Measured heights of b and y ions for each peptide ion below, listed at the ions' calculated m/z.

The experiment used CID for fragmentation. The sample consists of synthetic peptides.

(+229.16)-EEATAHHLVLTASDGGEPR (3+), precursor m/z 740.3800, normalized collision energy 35
272.1717 17 y2
359.2128 3 b1
401.2143 2 y3
434.7217 14 b6++
445.2041 1 y9++
458.2358 2 y4
488.2554 6 b2
501.7462 4 y10++
503.2512 83 b7++
515.2573 38 y5
551.2804 5 y11++
559.2925 88 b3
607.8224 3 y12++
609.3275 100 b9++
630.2842 12 y6
660.3402 10 b4
665.8694 82 b10++
676.3519 66 y13++
716.3933 11 b11++
717.3162 42 y7
744.8813 1 y14++
751.9119 5 b12++
780.3999 2 y15++
788.3533 36 y8
795.4279 12 b13++
830.9237 2 y16++
852.9413 53 b14++
866.4423 4 y17++
868.4362 74 b6
881.4521 7 b15++
889.4010 63 y9
909.9628 7 b16++
930.9636 3 y18++
974.4841 74 b17++
1002.4850 70 y10
1005.4951 4 b7
1023.0105 5 b18++
1101.5535 61 y11
1118.5792 2 b8
1214.6376 27 y12
1217.6476 3 b9
1351.6964 2 y13

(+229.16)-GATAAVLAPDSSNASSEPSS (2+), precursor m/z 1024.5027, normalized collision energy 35
290.1347 3 y3
459.2765 1 b3
530.3136 3 b4
593.2413 2 y6
601.3507 6 b5
700.4191 18 b6
778.3214 1 y8
813.5032 51 b7
865.3534 1 y9
884.5403 100 b8
1096.6200 1 b10
1164.4651 84 y12
1183.6520 1 b11
1235.5022 41 y13
1270.6841 2 b12
1348.5863 12 y14
1384.7269 2 b13
1447.6547 3 y15
1455.7640 4 b14
1542.7961 2 b15
1629.8281 2 b16
1758.8707 24 b17

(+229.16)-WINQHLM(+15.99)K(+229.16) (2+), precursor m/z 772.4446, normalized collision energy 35
376.2757 100 y1
416.2495 100 b1
529.3336 100 b2
643.3765 50 b3
908.4940 100 b5
1015.5556 50 y6
1021.5781 100 b6

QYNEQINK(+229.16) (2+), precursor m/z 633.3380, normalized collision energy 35
292.1292 5 b2
376.2757 35 y1
406.1721 3 b3
430.7556 3 y5++
487.7770 9 y6++
490.3187 100 y2
535.2147 6 b4
569.3087 6 y7++
603.4027 52 y3
663.2733 6 b5
731.4613 25 y4
776.3574 12 b6
860.5039 7 y5
890.4003 5 b7
974.5468 16 y6

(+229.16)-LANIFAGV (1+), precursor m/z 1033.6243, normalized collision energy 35
343.2543 7 b1
414.2914 11 b2
528.3343 46 b3
641.4184 62 b4
788.4868 86 b5
859.5239 100 b6
916.5453 41 b7

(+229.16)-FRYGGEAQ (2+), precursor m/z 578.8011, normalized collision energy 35
218.1135 4 y2
377.2386 5 b1
405.7266 9 b5++
461.1991 2 y5
470.2479 100 b6++
505.7665 56 b7++
533.3397 9 b2
624.2624 2 y6
696.4031 2 b3
753.4245 3 b4
780.3635 5 y7
810.4460 2 b5
939.4886 13 b6
1010.5257 13 b7

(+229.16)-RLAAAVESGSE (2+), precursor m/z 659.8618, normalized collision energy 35
235.0925 6 y2
292.1139 2 y3
356.7370 13 b5++
379.1460 4 y4
386.2713 6 b1
406.2712 18 b6++
470.7925 100 b7++
499.3554 5 b2
508.1885 3 y5
514.3085 40 b8++
542.8193 60 b9++
570.3925 9 b3
586.3353 74 b10++
607.2570 3 y6
641.4296 20 b4
712.4667 25 b5
811.5352 35 b6
940.5778 37 b7
1027.6097 8 b8
1084.6312 13 b9
1171.6632 3 b10

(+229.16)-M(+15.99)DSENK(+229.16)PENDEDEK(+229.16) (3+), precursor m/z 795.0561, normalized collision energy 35
376.2757 17 y1
492.2325 17 b2
505.3183 67 y2
590.3076 17 b6++
620.3453 17 y3
703.3553 17 b8++
749.3879 50 y4
817.8903 33 b10++
838.4306 17 y10++
939.9250 83 b12++
946.4679 100 y12++
978.4578 17 y6
1004.4463 33 b13++
1204.5531 17 y8